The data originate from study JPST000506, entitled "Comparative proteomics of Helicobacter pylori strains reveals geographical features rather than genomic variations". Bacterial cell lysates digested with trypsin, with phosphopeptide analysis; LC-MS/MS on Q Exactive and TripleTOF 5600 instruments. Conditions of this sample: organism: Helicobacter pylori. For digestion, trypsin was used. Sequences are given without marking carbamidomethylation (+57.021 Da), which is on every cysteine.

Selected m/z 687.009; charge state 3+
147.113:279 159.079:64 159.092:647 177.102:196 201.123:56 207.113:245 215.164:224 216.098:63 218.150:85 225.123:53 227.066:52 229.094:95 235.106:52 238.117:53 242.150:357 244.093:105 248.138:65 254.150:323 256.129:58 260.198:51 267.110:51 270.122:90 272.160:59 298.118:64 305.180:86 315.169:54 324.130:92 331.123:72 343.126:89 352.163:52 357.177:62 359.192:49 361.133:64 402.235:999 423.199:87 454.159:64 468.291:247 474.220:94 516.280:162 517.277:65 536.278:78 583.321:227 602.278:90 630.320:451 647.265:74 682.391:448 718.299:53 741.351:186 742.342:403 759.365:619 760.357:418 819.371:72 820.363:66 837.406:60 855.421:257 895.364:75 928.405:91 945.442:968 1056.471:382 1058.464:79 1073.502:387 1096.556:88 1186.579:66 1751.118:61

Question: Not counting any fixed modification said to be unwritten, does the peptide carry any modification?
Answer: Negative.

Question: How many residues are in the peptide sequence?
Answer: Residue count: 19.

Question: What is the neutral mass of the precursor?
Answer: With 1.00728 as the proton mass, (m/z − 1.00728) × 3 = 2058.005 Da.

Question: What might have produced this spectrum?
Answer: GTIQDSSALIQWENNPSAK, probability 0.99

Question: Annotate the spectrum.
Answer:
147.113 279 y1
159.079 64 b2
159.092 647 imm(W)
177.102 196 none
201.123 56 y2-NH3
207.113 245 none
215.164 224 none
216.098 63 int. QD-CO
218.150 85 y2
225.123 53 none
227.066 52 none
229.094 95 int. NN
235.106 52 none
238.117 53 int. PSA-H2O
242.150 357 int. IQ
244.093 105 int. QD
248.138 65 none
254.150 323 b3-H2O
256.129 58 int. PSA
260.198 51 none
267.110 51 none
270.122 90 none
272.160 59 b3
298.118 64 none
305.180 86 y3
315.169 54 none
324.130 92 none
331.123 72 int. QDS
343.126 89 none
352.163 52 none
357.177 62 int. IQD
359.192 49 int. SSAL
361.133 64 int. DSSA
402.235 999 y4
423.199 87 none
454.159 64 none
468.291 247 none
474.220 94 none
516.280 162 y5
517.277 65 none
536.278 78 none
583.321 227 none
602.278 90 b6
630.320 451 y6
647.265 74 none
682.391 448 none
718.299 53 none
741.351 186 y7-H2O
742.342 403 b8-H2O
759.365 619 y7
760.357 418 b8
819.371 72 none
820.363 66 none
837.406 60 none
855.421 257 b9-H2O
895.364 75 none
928.405 91 y8-NH3
945.442 968 y8
1056.471 382 y9-NH3
1058.464 79 none
1073.502 387 y9
1096.556 88 b11-H2O
1186.579 66 y10
1751.118 61 none